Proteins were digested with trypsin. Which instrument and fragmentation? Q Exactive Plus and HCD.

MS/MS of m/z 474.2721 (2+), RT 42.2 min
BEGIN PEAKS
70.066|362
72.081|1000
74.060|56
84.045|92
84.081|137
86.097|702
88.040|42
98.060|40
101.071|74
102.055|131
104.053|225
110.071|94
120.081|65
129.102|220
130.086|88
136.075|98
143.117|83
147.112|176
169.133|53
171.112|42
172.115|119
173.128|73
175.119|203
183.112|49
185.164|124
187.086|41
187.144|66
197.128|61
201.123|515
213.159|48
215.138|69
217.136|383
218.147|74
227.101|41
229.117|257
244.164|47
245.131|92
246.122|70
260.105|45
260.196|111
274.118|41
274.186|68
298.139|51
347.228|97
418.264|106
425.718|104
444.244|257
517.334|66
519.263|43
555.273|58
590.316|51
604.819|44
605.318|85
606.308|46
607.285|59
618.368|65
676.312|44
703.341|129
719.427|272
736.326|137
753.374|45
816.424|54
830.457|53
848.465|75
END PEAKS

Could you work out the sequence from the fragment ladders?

The precursor, m/z 474.2721 with charge state 2+, has neutral mass 946.530 Da.

y ladder as read from the C-terminus, with water plus a proton (19.018) as the base:
y1 147.112: +128.094 = K
y2 260.196: +113.084 = L/I
y3 347.228: +87.032 = S
y4 418.264: +71.036 = A
y5 517.334: +99.070 = V
y7 719.427: +202.093 = tentatively A + M, or T + T, order unknown
y8 848.465: +129.038 = E
From the last y ion to the intact peptide (MH+): 99.07 = V

From these steps alone: VE<gap 202.093>VASLK. L is written for L/I.

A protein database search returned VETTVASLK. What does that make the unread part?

202.093 Da is TT, whose residues add up to 202.095.
Peptide mass: 946.534 Da (calculated).

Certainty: near certain, 99%
Peak assignments:
- 147.11: y1 +K
- 260.20: y2 +L
- 347.23: y3 +S
- 418.26: y4 +A
- 517.33: y5 +V
- 719.43: y7 +TT
- 848.47: y8 +E
- 229.12: b2 +VE
- 129.10: y1-H2O
- 130.09: y1-NH3
- 830.46: y8-H2O
- 201.12: a2
- 143.12: internal-VA-CO
- 171.11: internal-VA
- 72.08: imm(V)
- 74.06: imm(T)
- 84.05: imm(E-H2O)
- 84.08: imm(K-NH3)
- 86.10: imm(L/I)
- 102.06: imm(E)